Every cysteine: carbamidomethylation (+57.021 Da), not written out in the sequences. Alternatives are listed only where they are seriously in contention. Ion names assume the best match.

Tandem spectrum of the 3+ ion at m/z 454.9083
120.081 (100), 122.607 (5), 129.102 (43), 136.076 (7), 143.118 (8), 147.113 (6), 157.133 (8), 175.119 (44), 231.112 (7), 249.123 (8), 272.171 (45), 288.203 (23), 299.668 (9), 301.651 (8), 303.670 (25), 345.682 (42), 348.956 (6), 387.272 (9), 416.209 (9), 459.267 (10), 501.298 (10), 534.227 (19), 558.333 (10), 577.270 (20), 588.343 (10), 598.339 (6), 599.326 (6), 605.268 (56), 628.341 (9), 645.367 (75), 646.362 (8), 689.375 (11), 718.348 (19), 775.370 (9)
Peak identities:
120.081 F immonium
645.367 y6
605.268 b5
175.119 y1
288.203 y2
577.270 a5
534.227 b4
718.348 b6
588.343 y5
775.370 b7
387.272 y3
628.341 y6-NH3
599.326 y11-H2O++
Assignment: FDRDALGSNVLR
Match confidence: 99%
Intensity explained: 58%
Bond coverage: 7 of 11
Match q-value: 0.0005
Precursor neutral mass: 1361.703 Da
Order taken from the database: F1-D4, S8-N9

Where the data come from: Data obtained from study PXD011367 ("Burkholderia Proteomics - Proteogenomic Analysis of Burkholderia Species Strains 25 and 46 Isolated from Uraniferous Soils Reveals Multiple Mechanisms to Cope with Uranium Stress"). The sample comes from Burkholderia sp. H5.7(2011). Two Burkholderia strains isolated from uranium-contaminated soil were grown in microcosms with or without uranyl nitrate to study how they cope with uranium stress. Cell proteomes from treated and untreated cultures at day 1, the time of maximum uranium depletion, were compared by label-free shotgun proteomics alongside genome sequencing. Enzyme: trypsin. Source instrument: Q Exactive.